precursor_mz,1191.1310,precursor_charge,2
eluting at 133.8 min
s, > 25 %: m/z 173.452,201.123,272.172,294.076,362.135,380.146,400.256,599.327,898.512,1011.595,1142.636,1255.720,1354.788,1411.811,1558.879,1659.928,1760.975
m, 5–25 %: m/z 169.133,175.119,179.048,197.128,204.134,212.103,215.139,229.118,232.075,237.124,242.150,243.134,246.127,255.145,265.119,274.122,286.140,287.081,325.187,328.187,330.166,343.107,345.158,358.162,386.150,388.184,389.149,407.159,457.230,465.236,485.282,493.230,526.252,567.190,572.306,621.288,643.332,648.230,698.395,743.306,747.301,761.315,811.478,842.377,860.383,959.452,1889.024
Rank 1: YTDLQTTFGVIMLSLVNNVPR (99%)
Mods: none; Taxon: Fusobacterium nucleatum; Observed mass: 2380.247 Da; Residues the ladder does not order: Y1-T2, N18-V19
Ions assigned: 175.12 is y1, 272.17 is y2, 485.28 is y4, 599.33 is y5, 698.40 is y6, 811.48 is y7, 898.51 is y8, 1011.60 is y9, 1142.64 is y10, 1255.72 is y11, 1354.79 is y12, 1411.81 is y13, 1558.88 is y14, 1659.93 is y15, 1760.98 is y16, 1889.02 is y17, 265.12 is b2, 380.15 is b3, 493.23 is b4, 621.29 is b5, 255.15 is y2-NH3, 362.14 is b3-H2O, 237.12 is a2, 465.24 is a4, 169.13 is VP-CO internal, 197.13 is VP internal, 201.12 is LS internal, 229.12 is DL internal, 242.15 is LQ internal, 330.17 is TDL internal
Another precursor seems to contribute: GC(+57.02)SVEDIVVLTAITSAQAC(+57.02)IDC(+57.02), charge 2, m/z 1191.55; its peaks: 179.05 is y1, 294.08 is y2, 407.16 is y3, 567.19 is y4, 648.23 is b6, 761.32 is b7, 860.38 is b8, 959.45 is b9

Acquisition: The biological material was derived from Fusobacterium nucleatum subsp. nucleatum ATCC 23726. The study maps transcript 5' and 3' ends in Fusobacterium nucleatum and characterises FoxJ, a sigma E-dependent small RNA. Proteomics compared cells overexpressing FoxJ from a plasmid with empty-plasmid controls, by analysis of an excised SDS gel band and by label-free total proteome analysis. Cleaved with trypsin. Instrument used: Orbitrap Fusion. Fragmentation used: HCD.